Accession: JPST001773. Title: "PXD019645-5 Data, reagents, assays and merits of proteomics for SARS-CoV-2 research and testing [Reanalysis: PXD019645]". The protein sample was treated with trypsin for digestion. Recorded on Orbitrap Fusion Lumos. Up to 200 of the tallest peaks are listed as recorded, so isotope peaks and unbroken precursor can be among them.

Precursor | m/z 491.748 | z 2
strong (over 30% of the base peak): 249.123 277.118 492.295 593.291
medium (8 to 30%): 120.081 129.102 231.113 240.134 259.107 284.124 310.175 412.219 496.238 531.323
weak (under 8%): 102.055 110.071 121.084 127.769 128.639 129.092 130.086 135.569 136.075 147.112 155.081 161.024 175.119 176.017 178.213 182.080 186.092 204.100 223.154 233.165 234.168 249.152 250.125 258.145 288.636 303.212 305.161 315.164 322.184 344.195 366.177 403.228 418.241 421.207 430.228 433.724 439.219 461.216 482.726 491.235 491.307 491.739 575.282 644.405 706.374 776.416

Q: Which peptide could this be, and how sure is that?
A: EFIPGEKY, 0.99

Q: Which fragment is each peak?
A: 102.055 -> a1; 120.081 -> F immonium; 121.084 -> F immonium iso1; 136.075 -> Y immonium; 155.081 -> int(PG); 182.080 -> y1; 240.134 -> int(EK-H2O); 249.123 -> a2; 250.125 -> a2 iso1; 258.145 -> int(EK); 259.107 -> b2-H2O; 277.118 -> b2; 284.124 -> int(PGE); 288.636 -> y5-NH3++; 310.175 -> y2; 315.164 -> int(GEK); 412.219 -> int(PGEK); 421.207 -> y3-H2O; 439.219 -> y3; 496.238 -> y4; 575.282 -> y5-H2O; 593.291 -> y5; 706.374 -> y6

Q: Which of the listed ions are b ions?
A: b2.